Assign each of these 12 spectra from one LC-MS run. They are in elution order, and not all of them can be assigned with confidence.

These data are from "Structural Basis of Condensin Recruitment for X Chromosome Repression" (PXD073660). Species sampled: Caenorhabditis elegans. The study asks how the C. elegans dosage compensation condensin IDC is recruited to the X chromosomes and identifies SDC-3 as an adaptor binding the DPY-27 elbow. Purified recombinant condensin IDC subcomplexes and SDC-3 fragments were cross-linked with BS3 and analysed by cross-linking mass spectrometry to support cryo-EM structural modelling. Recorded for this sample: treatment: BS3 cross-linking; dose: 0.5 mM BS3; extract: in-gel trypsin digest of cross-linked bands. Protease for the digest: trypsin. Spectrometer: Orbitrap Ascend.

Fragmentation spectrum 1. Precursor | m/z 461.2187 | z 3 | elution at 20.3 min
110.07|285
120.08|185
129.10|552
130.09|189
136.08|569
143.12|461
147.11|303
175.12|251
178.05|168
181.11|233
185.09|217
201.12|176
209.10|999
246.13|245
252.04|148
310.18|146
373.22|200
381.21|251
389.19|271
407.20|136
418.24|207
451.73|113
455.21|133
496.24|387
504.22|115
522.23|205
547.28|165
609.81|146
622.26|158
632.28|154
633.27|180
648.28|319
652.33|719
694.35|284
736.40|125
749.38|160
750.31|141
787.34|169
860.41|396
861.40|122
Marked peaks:
- immonium H, 110.07
- y1-H2O, 129.10
- y1-NH3, 130.09
- immonium Y, 136.08
- y1, 147.11
- a2, 181.11
- b2, 209.10
- y2, 310.18
- y3, 381.21
- b4-H2O, 389.19
- b4, 407.20
- precursor-H2O+++, 455.21
- y4, 496.24
- b5-H2O, 504.22
- b5, 522.23
- b6, 633.27
- y6, 652.33
- y7, 749.38
- b8, 787.34
- y8, 860.41
Candidate: HAPTDQ(-17.03)PGVDAYK 90%
Formula: C61H88N16O21; Precursor mass error: +2.4 ppm; Backbone bonds with an ion: 10 of 12; Organism: Caenorhabditis elegans; Order not fixed by the main ion series: H1-A2, P3-T4

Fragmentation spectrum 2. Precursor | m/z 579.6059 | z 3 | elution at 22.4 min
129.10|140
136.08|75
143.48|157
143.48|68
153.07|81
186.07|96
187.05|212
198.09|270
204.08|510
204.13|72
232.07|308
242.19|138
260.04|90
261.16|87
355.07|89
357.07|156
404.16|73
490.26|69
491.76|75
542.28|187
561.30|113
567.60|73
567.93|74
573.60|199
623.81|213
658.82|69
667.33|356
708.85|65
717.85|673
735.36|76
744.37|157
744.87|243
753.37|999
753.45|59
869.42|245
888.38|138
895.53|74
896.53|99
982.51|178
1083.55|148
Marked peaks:
- y1-H2O, 129.10
- immonium Y, 136.08
- a2, 204.08
- y2, 204.13
- b2, 232.07
- b4, 404.16
- y5, 490.26
- y10++, 491.76
- y11++, 542.28
- y6, 561.30
- precursor-H2O+++, 573.60
- y12++, 623.81
- y13-NH3++, 658.82
- y13++, 667.33
- y14-H2O++, 708.85
- y14++, 717.85
- y15-H2O++, 744.37
- y15-H2O++ isotope, 744.87
- y15++, 753.37
- y9, 869.42
- y10, 982.51
- y11, 1083.55
Candidate: GC(+71.04)ATSYTLNGHAATNGK 75%; else none of these 25%

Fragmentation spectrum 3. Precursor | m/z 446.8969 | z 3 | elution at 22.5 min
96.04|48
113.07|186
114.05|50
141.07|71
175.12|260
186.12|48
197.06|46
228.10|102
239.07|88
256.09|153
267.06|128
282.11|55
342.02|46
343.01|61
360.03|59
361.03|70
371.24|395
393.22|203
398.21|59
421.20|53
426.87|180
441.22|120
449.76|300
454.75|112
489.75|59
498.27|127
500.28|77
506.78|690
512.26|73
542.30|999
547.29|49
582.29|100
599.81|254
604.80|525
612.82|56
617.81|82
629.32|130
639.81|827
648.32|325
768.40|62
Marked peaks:
- a1, 113.07
- b1, 141.07
- y1, 175.12
- y3++, 186.12
- a2, 228.10
- b2-NH3, 239.07
- b2, 256.09
- y3, 371.24
- y6++, 393.22
- precursor-NH3+++, 441.22
- y7++, 449.76
- y8-NH3++, 498.27
- y4, 500.28
- y8++, 506.78
- y9++, 542.30
- y10++, 599.81
- y5, 629.32
- y6-NH3, 768.40
Candidate: (+26.02)-NDANIREEPVR 85%; else none of these 15%
Precursor mass error: +0.1 ppm; Backbone bonds with an ion: 9 of 10; Organism: Caenorhabditis elegans; Order not fixed by the main ion series: P9-V10

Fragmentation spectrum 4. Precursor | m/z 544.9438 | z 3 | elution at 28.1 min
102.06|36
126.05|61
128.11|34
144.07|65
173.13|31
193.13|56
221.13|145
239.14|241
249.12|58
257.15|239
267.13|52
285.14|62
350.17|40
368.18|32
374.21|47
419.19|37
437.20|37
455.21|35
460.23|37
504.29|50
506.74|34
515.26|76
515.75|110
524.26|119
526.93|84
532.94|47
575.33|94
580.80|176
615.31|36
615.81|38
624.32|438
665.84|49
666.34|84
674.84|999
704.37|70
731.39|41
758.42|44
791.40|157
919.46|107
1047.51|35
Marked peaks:
- immonium E, 102.06
- a1, 144.07
- a2, 257.15
- b2-H2O, 267.13
- b2, 285.14
- b3-H2O, 368.18
- b4-H2O, 455.21
- y8++, 460.23
- y4, 504.29
- y9-H2O++, 515.26
- y9-NH3++, 515.75
- y9++, 524.26
- y5, 575.33
- y10++, 580.80
- y11-H2O++, 615.31
- y11-NH3++, 615.81
- y11++, 624.32
- y12-H2O++, 665.84
- y12-NH3++, 666.34
- y12++, 674.84
- y6, 704.37
- y13++, 731.39
- y7, 791.40
- y8, 919.46
- y9, 1047.51
Candidate: (+42.01)-ELTSLQQSEASNRK 80%; else none of these 20%

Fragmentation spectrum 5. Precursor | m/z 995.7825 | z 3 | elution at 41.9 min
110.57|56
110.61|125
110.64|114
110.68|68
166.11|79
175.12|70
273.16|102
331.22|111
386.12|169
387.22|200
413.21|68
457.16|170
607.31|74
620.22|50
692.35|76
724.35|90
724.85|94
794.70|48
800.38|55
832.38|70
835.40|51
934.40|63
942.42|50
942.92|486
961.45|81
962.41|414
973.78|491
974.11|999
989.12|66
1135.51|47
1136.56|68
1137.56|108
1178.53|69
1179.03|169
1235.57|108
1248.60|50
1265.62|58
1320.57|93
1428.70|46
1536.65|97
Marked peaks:
- y2++, 166.11
- y1, 175.12
- y4++, 273.16
- y2, 331.22
- y6++, 387.22
- y10++, 607.31
- y12-CH4SO++, 692.35
- y12++, 724.35
- y12++ isotope, 724.85
- y14-CH4SO++, 800.38
- y14++, 832.38
- precursor-CH4SO+++, 973.78
- precursor-CH4SO+++ isotope, 974.11
- precursor-H2O+++, 989.12
- b12, 1320.57
- b14, 1536.65
Candidate: ALTSDDDRPYADTDSM(+15.99)PEVDLDVDRR selected as M+2 90%
Formula: C121H191N35O51S; Backbone bonds with an ion: 7 of 25; Organism: Caenorhabditis elegans; Order not fixed by the main ion series: A1-D12, T13-D14, S15-M16, P17-D20, L21-D22, V23-D24

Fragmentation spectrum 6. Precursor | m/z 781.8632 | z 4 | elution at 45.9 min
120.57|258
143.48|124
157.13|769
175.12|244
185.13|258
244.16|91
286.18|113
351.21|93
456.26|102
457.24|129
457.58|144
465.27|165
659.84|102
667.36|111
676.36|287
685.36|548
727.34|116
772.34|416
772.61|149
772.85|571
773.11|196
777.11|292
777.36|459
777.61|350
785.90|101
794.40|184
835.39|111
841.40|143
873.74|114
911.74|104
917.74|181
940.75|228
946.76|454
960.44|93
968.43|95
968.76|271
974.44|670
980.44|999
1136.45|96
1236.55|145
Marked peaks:
- a2, 157.13
- y1, 175.12
- b2, 185.13
- y3++, 244.16
- b3, 286.18
- y5++, 351.21
- y7-H2O++, 456.26
- y11+++, 457.24
- y11+++ isotope, 457.58
- y7++, 465.27
- y11-H2O++, 676.36
- y11++, 685.36
- precursor-H2O++++, 777.11
- precursor-NH3++++, 777.36
- precursor-NH3++++ isotope, 777.61
- y13++, 794.40
- y23+++, 917.74
- y24+++, 946.76
- y25+++, 980.44
Candidate: ALTSDDDRPYADTDSMPEVDLDVDRRR selected as M+1 90%
Formula: C127H203N39O51S; Backbone bonds with an ion: 9 of 26; Organism: Caenorhabditis elegans; Order not fixed by the main ion series: A1-L2, D5-D14, S15-M16, P17-D20, L21-D22, V23-D24

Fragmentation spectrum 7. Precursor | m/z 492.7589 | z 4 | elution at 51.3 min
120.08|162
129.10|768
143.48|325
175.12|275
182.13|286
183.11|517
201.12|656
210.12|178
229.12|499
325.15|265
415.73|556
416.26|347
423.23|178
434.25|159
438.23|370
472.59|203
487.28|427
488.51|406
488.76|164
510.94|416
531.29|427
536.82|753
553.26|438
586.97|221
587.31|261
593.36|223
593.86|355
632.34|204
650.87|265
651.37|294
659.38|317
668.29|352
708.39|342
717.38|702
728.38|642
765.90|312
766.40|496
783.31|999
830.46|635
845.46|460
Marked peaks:
- y1, 175.12
- internal LD-CO, 201.12
- b2-H2O, 210.12
- internal LD, 229.12
- b3, 325.15
- y3, 416.26
- y6++, 423.23
- y10+++, 434.25
- b4, 438.23
- y11+++, 472.59
- y7++, 487.28
- precursor-NH3++++, 488.51
- precursor-NH3++++ isotope, 488.76
- y12+++, 510.94
- y4, 531.29
- y8++, 536.82
- b5, 553.26
- y9++, 593.36
- y10++, 650.87
- y10++ isotope, 651.37
- y5, 659.38
- b6, 668.29
- y11++, 708.39
- y12++, 765.90
- y12++ isotope, 766.40
- b7, 783.31
- y6, 845.46
Candidate: QVD(-18.01)LDDDIVKWKDIQR 70%; else QVDLD(-18.01)DDIVKWKDIQR 10%; else none of these 20%
Too few site-determining ions to place the modification firmly.
Organism: Caenorhabditis elegans

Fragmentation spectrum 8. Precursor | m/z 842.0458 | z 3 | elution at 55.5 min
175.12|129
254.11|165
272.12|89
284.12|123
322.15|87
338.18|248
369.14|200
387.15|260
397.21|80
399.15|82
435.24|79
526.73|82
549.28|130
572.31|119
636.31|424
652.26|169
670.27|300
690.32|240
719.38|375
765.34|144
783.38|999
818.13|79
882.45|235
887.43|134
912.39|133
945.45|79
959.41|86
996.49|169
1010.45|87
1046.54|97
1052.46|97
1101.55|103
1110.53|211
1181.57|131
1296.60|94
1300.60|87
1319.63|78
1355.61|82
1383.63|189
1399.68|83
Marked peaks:
- y1, 175.12
- b2-H2O, 254.11
- b2, 272.12
- internal PDA, 284.12
- y2, 322.15
- b3-H2O, 369.14
- b3, 387.15
- internal PDAI, 397.21
- internal DPDA, 399.15
- y3, 435.24
- y4, 549.28
- y5-CH4SO, 572.31
- y5, 636.31
- b6-H2O, 652.26
- b6, 670.27
- y6-CH4SO, 719.38
- b7-H2O, 765.34
- y6, 783.38
- y7, 882.45
- b8, 912.39
- y8, 996.49
- y9-CH4SO, 1046.54
- b10-H2O, 1052.46
- y9, 1110.53
- y10, 1181.57
- y11, 1296.60
- y12-CH4SO, 1319.63
- y12, 1383.63
Candidate: (+42.01)-TQDPDAIEGTASDANNVFSNLM(+15.99)R 85%; else none of these 15%
Formula: C103H162N30O42S; Precursor mass error: -1.1 ppm; Backbone bonds with an ion: 16 of 22; Organism: Caenorhabditis elegans; Order not fixed by the main ion series: T1-Q2, P4-A6, I7-E8, G9-A11

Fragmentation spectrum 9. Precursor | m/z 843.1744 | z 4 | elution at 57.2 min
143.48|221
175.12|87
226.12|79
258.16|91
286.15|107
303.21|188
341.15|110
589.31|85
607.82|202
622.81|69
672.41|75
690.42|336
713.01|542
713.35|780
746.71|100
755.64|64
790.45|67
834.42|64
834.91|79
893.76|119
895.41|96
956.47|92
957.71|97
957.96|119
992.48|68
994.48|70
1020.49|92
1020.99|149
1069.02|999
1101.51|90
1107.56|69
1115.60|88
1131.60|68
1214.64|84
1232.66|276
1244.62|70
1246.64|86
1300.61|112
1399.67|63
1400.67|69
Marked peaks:
- y1, 175.12
- internal PQ, 226.12
- y2, 303.21
- internal PQD, 341.15
- b11-H2O++, 607.82
- y10++, 622.81
- b6-H2O, 672.41
- b6, 690.42
- y19+++, 713.01
- y19+++ isotope, 713.35
- y20+++, 746.71
- y24+++, 893.76
- y7, 895.41
- y16++, 956.47
- y8, 994.48
- y18++, 1020.49
- y18++ isotope, 1020.99
- y19++, 1069.02
- y9, 1107.56
- b10, 1131.60
- b11-H2O, 1214.64
- b11, 1232.66
- y10, 1244.62
Candidate: KTIFTVPQDTTPGATSNDLHHLVSVMC(+57.02)DKR selected as M+1 90%
Formula: C144H234N42O47S2; Backbone bonds with an ion: 11 of 29; Organism: Caenorhabditis elegans; Order not fixed by the main ion series: K1-V6, P7-T10, G13-A14, T15-H20, S24-D28

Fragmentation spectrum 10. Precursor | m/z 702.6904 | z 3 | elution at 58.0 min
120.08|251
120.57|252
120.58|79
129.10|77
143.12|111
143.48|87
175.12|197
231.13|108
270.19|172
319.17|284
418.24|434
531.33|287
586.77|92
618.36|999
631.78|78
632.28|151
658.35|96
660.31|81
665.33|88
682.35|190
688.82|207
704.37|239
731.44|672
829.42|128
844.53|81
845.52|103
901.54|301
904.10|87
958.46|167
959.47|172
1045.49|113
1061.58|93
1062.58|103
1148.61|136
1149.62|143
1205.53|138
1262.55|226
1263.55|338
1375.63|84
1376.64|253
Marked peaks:
- immonium F, 120.08
- y1, 175.12
- b2, 270.19
- y3, 319.17
- y4, 418.24
- y5, 531.33
- y6, 618.36
- b10++, 631.78
- b5-NH3, 665.33
- b5, 682.35
- y7, 731.44
- b6, 829.42
- y8, 844.53
- y9, 901.54
- b7, 958.46
- b7 isotope, 959.47
- b8, 1045.49
- y10, 1061.58
- y10 isotope, 1062.58
- y11, 1148.61
- y11 isotope, 1149.62
- b9, 1205.53
- b10, 1262.55
- b10 isotope, 1263.55
- b11, 1375.63
Candidate: RIPEE(+57.02)FESC(+57.02)GLLSIVGSR 35%; else RIPE(+57.02)EFESC(+57.02)GLLSIVGSR 35%; else (+57.02)-RIPEEFESC(+57.02)GLLSIVGSR 5%; else none of these 25%
Too few site-determining ions to place the modification firmly.

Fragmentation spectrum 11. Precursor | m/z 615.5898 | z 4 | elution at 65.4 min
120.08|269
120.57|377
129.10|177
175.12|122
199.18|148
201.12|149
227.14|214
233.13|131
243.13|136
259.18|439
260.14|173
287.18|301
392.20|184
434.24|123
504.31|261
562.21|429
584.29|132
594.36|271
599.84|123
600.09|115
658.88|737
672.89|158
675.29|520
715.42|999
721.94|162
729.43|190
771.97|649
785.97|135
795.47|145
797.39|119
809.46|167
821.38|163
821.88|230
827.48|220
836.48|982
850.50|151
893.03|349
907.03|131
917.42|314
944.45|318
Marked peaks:
- y1-H2O, 129.10
- internal TV, 201.12
- internal LE, 243.13
- a2, 260.14
- y5, 504.31
- b4, 562.21
- y11++, 594.36
- y12++, 658.88
- b5, 675.29
- y13++, 715.42
- y14++, 771.97
- y15-H2O++, 827.48
- y15++, 836.48
- y16++, 893.03
- b7, 917.42
Candidate: (+43.01)-MINC(+57.02)LLELLELRVDTVAGTKK 35%; else none of these 65%

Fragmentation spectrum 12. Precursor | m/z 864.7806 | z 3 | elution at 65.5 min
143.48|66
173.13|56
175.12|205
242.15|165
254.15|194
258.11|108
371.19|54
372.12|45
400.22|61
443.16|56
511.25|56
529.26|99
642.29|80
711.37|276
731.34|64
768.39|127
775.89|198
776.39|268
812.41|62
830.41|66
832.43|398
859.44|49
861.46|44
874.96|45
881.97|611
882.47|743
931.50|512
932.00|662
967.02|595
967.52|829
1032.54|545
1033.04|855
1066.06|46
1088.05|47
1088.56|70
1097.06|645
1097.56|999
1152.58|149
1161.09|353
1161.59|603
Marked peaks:
- y1, 175.12
- internal IQ, 242.15
- b3-H2O, 254.15
- internal QE, 258.11
- internal IQE, 371.19
- b4, 400.22
- b5-H2O, 511.25
- b5, 529.26
- b6-H2O, 642.29
- y12++, 711.37
- b7, 731.34
- y13++, 775.89
- y13++ isotope, 776.39
- b8, 830.41
- y14++, 832.43
- y7-NH3, 861.46
- y15++, 881.97
- y15++ isotope, 882.47
- y16++, 931.50
- y16++ isotope, 932.00
- y17++, 967.02
- y17++ isotope, 967.52
- y18++, 1032.54
- y18++ isotope, 1033.04
- y19-H2O++, 1088.05
- y19-H2O++ isotope, 1088.56
- y19++, 1097.06
- y19++ isotope, 1097.56
- y20-NH3++, 1152.58
- y20++, 1161.09
- y20++ isotope, 1161.59
Candidate: ASIQEMAVVLEGAQC(+71.04)IIGYRVDR 35%; else none of these 65%